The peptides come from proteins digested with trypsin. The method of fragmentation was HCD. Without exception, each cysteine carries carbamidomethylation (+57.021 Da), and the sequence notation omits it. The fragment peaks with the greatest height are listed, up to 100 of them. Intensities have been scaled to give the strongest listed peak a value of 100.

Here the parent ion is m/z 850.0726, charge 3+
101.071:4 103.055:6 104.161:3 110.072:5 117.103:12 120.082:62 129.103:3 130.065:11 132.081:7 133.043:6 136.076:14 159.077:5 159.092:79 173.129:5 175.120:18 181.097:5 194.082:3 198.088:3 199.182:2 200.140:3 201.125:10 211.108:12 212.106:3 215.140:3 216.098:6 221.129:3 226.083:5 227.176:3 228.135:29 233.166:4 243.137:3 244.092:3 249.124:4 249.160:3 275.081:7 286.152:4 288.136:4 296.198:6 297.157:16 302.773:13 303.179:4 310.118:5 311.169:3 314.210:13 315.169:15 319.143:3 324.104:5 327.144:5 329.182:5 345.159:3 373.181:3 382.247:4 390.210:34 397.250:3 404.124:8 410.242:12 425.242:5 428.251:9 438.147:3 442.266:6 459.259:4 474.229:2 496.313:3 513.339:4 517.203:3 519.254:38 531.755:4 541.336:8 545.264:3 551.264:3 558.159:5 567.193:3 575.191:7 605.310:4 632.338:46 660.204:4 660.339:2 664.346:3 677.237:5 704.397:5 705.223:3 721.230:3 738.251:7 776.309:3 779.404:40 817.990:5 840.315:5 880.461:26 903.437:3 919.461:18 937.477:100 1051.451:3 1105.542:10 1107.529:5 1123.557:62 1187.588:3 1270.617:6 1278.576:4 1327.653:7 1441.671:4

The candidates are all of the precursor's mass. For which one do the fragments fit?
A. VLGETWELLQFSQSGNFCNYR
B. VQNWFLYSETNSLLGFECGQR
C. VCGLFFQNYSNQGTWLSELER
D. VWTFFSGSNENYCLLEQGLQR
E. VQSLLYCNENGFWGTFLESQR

Select E (VQSLLYCNENGFWGTFLESQR).

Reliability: 99%
Peak assignments: {"175.12": "y1", "303.18": "y2", "390.21": "y3", "519.25": "y4", "632.34": "y5", "779.40": "y6", "880.46": "y7", "937.48": "y8", "1123.56": "y9", "1270.62": "y10", "1327.65": "y11", "1441.67": "y12", "228.14": "b2", "315.17": "b3", "428.25": "b4", "541.34": "b5", "704.40": "b6", "1107.53": "b9", "1278.58": "b11", "286.15": "y2-NH3", "373.18": "y3-NH3", "919.46": "y8-H2O", "1105.54": "y9-H2O", "211.11": "b2-NH3", "297.16": "b3-H2O", "410.24": "b4-H2O", "200.14": "a2", "513.34": "a5", "159.08": "int. GT", "173.13": "int. SL-CO", "198.09": "int. QS-H2O", "199.18": "int. LL-CO", "201.13": "int. SL", "215.14": "int. LE-CO", "216.10": "int. QS", "221.13": "int. TF-CO", "226.08": "int. NE-H2O", "227.18": "int. LL", "243.14": "int. LE", "244.09": "int. NE", "249.12": "int. TF", "275.08": "int. CN", "296.20": "int. SLL-H2O", "314.21": "int. SLL", "319.14": "int. NGF", "324.10": "int. YC", "327.14": "int. WGT-H2O", "329.18": "int. QSL", "345.16": "int. WGT", "404.12": "int. CNE", "438.15": "int. YCN", "442.27": "int. QSLL", "567.19": "int. YCNE", "101.07": "Imm-Q", "120.08": "Imm-F", "133.04": "Imm-C(cam)", "136.08": "Imm-Y", "159.09": "Imm-W"}